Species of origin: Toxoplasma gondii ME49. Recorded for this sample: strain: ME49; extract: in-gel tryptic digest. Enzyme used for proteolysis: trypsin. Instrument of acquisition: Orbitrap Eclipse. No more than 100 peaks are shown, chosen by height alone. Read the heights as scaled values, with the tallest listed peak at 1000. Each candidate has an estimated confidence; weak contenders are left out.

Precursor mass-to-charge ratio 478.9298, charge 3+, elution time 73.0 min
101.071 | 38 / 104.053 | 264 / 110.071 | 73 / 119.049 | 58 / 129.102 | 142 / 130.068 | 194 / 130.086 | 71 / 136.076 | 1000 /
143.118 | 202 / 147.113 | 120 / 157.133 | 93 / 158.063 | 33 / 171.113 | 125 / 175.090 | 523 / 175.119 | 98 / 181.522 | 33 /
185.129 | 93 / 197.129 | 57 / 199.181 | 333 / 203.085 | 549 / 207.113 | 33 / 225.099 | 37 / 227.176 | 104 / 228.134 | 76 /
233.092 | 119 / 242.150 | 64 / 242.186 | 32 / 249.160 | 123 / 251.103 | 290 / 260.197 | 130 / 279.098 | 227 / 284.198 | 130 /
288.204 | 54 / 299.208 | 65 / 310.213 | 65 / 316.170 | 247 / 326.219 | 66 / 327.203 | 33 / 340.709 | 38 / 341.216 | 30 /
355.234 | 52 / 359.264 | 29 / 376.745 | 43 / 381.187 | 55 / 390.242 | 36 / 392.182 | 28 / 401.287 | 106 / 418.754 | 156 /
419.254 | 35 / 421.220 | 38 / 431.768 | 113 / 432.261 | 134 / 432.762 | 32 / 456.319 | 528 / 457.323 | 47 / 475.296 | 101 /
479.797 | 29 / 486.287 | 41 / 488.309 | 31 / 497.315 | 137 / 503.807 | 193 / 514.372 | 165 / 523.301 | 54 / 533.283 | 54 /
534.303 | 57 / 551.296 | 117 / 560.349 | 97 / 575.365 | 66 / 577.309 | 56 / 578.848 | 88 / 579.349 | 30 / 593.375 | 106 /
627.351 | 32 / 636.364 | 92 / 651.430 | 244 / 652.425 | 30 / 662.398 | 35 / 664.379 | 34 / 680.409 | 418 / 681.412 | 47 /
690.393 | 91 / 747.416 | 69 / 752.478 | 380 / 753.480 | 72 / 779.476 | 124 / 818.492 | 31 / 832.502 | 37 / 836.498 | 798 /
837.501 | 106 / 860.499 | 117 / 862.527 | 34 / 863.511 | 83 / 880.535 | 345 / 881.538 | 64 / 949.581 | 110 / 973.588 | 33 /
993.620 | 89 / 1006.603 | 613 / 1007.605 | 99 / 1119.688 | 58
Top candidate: YDYLQTHLLLR
ID confidence: confident, 99%
Mods: none
Molecular formula: C67H103N17O18
Precursor mass error: +0.6 ppm
Intensity explained: 32%
Bond coverage: 10 of 10
Protein match: Uncharacterized protein (TGME49_263080, A0A125YLI0)
Position in protein: 72-82
Precursor neutral mass: 1433.768 Da
Assigned peaks: 136.076 [imm(Y)] | 752.478 [y6] | 880.535 [y7] | 251.103 [a2] | 651.430 [y5] | 279.098 [b2] | 514.372 [y4] | 497.315 [y8^2+] | 432.261 [y7-NH3^2+] | 431.768 [y7-H2O^2+] | 401.287 [y3] | 175.119 [y1] | 636.364 [y10^2+] | 993.620 [y8] | 578.848 [y9^2+] | 863.511 [y7-NH3] | 110.071 [imm(H)] | 753.480 [y6 isotope] | 326.219 [y5^2+] | 881.538 [y7 isotope] | 288.204 [y2] | 376.745 [y6^2+] | 101.071 [imm(Q)] | 862.527 [y7-H2O] | 432.762 [y7-NH3^2+ isotope] | 627.351 [y10-H2O^2+] | 488.309 [y8-H2O^2+] | 579.349 [y9^2+ isotope] | 392.182 [DYL internal]